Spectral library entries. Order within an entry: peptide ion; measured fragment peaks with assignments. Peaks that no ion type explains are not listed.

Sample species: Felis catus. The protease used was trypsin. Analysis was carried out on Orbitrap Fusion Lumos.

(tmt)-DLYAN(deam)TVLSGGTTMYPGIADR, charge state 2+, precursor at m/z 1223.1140
175.118 587 y1
230.169 202 tag ion
345.196 897 b1
361.182 77 y3
430.285 358 a2
458.280 519 b2
593.349 280 a3
611.313 114 y6-17
621.343 664 b3
628.340 470 y6
692.380 408 b4
791.402 125 y7
807.407 999 b5
908.457 162 b6
1007.516 145 b7
1120.604 176 b8
1214.108 154 p-18^2
1325.610 173 y13
1638.810 381 y16
1753.839 96 y17
Confidence in the match: high

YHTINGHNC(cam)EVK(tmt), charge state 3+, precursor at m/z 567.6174
110.071 531 imm H
136.075 81 imm Y
230.169 138 tag ion
239.113 102 internal HT
273.134 233 a2
301.128 999 b2
309.130 50 internal NGH
376.275 508 y1
402.176 79 b3
460.212 54 b8-18^2
475.342 454 y2
499.748 44 y6-17^2
513.262 136 y11^3
536.772 146 y7^2
561.614 101 p-18^3
585.280 131 y8-17^2
586.376 45 y3-18
593.793 217 y8^2
604.384 272 y3
641.824 52 y9-17^2
650.335 169 y9^2
686.324 44 b6
691.853 118 y10-18^2
692.346 188 y10-17^2
700.858 596 y10^2
764.414 421 y4
861.428 83 y5-17
878.456 528 y5
1072.534 68 y7
1186.573 72 y8
Confidence in the match: high

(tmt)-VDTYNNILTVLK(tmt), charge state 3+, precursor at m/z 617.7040
136.075 194 imm Y
173.128 48 internal TV-28
183.112 21 internal TV-18
197.128 22 internal LT-18
201.123 29 internal TV
215.138 28 internal LT
229.092 39 internal NN
230.169 174 tag ion
278.112 24 internal YN
301.243 30 a1
329.237 27 b1
376.275 499 y1
444.265 106 b2
489.359 696 y2
517.317 27 a3
527.301 28 b3-18
545.312 279 b3
588.427 230 y3
680.379 41 a4
689.474 513 y4
708.375 294 b4
784.547 78 y5-18
794.419 22 a5
802.558 368 y5
822.417 429 b5
908.465 138 a6
919.432 57 b6-17
936.459 999 b6
1021.549 59 a7
1049.543 128 b7
1162.627 20 b8
1245.665 52 b9-18
Confidence in the match: high